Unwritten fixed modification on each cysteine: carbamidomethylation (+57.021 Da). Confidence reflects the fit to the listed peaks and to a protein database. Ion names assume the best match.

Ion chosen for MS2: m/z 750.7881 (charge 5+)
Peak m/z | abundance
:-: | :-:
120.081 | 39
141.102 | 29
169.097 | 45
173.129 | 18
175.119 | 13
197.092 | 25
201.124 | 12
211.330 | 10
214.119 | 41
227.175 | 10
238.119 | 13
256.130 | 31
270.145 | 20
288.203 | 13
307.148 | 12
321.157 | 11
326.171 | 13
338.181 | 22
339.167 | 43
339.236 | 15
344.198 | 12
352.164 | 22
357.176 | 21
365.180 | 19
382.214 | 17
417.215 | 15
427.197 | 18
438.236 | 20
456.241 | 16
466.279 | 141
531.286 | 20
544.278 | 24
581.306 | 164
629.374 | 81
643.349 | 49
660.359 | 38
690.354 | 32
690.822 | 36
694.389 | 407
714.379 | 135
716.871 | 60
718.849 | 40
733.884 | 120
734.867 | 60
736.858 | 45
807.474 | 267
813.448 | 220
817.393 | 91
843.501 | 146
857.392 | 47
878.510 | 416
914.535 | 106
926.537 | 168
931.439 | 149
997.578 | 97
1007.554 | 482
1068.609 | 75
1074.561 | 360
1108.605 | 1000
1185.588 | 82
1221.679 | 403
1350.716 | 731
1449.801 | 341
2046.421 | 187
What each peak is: y1 = 175.119; y2 = 338.181; y3 = 466.279; y4 = 581.306; y5 = 694.389; y6 = 807.474; y7 = 878.510; y8 = 1007.554; y9 = 1108.605; y10 = 1221.679; y12 = 1449.801; b2 = 214.119; b4 = 382.214; y2-NH3 = 321.157; b2-NH3 = 197.092; b4-NH3 = 365.180; int PA-CO = 141.102; int PA = 169.097; int TV-CO = 173.129; int TV = 201.124; int II = 227.175; int PAS-H2O = 238.119; int PAS = 256.130; int FGF = 352.164; int PAST = 357.176; immonium F = 120.081
Potential peptides:
* VNPASTVFGFLGGPHGVFSHEYVELTEAIIDKYR, probability 0.90
Bond coverage: 13 of 33
Source protein: Pyrophosphate--fructose 6-phosphate 1-phosphotransferase (BN1205_067980, B9Q857)
Taxon: Toxoplasma gondii
Measured neutral mass: 3748.904 Da
Residues the ladder does not order: V1-N2, P3-A4, S5-Y22, V23-E24

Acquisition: Organisms in this study: Homo sapiens and Toxoplasma gondii RH. Recorded for this sample: strain: RH AP2XII-1 mAID / AP2XI-2 mAID; material: infected human foreskin fibroblast cells; genotype: AP2XII-1 and AP2XI-2 conditional double knockdown (auxin-inducible degron); treatment: indole-3-acetic acid (AP2 depletion); time: 48 h; medium: DMEM with 10% fetal bovine serum. Enzymatic digestion was performed using trypsin. Which instrument? Q Exactive HF.